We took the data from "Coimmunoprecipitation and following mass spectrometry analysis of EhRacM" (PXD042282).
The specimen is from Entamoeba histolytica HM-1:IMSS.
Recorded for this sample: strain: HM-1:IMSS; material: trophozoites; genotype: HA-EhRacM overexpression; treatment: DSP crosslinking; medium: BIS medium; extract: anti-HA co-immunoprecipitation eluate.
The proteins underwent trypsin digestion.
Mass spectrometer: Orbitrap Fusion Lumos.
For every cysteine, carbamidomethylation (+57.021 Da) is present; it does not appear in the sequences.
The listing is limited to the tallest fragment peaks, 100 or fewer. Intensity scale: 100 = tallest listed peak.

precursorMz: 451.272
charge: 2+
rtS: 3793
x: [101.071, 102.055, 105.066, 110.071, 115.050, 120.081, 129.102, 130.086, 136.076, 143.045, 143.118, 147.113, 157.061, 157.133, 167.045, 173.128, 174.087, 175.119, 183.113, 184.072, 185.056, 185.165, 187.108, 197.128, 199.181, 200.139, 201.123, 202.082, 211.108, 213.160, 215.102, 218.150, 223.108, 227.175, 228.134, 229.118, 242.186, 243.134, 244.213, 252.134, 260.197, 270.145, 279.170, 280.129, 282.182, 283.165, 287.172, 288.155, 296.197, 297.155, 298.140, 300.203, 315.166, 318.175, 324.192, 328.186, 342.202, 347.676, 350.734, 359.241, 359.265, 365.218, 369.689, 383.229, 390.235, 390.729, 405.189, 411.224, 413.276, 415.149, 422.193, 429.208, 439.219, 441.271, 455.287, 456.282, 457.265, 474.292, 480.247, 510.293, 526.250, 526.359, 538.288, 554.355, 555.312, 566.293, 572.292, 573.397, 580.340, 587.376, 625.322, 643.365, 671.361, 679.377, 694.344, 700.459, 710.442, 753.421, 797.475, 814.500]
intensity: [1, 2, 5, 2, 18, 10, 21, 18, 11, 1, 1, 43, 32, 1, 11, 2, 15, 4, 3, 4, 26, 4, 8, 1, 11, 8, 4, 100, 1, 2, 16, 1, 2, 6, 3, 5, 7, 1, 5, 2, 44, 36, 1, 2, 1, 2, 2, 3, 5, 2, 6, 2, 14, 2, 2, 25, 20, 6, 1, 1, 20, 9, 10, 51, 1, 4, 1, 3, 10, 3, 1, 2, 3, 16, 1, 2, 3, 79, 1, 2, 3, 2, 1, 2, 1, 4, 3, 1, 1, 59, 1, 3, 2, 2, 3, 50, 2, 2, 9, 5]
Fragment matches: 147.113 is y1 +K; 260.197 is y2 +L; 359.265 is y3 +V; 474.292 is y4 +D; 587.376 is y5 +I; 700.459 is y6 +L; 350.734 is y6^2; 814.500 is y7 +N; 202.082 is b2 +SN; 315.166 is b3 +L; 129.102 is y1-18; 130.086 is y1-17; 242.186 is y2-18; 456.282 is y4-18; 457.265 is y4-17; 797.475 is y7-17; 184.072 is b2-18; 185.056 is b2-17; 297.155 is b3-18; 298.140 is b3-17; 411.224 is b4-17; 526.250 is b5-17; 625.322 is b6-17; 174.087 is a2; 287.172 is a3; 185.165 is int. VL-28; 187.108 is int. DV-28; 199.181 is int. LI-28; 200.139 is int. NL-28; 201.123 is int. ID-28; 213.160 is int. VL; 215.102 is int. DV; 227.175 is int. LI; 228.134 is int. NL; 229.118 is int. ID; 328.186 is int. IDV; 342.202 is int. LID; 441.271 is int. LIDV
Putative IDs:
- SNLIDVLK, 0.99
Calculated mass: 900.5280 Da | Intensity explained: 68% | Backbone bonds with an ion: 7 of 7 | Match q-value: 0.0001 | Organism: Entamoeba histolytica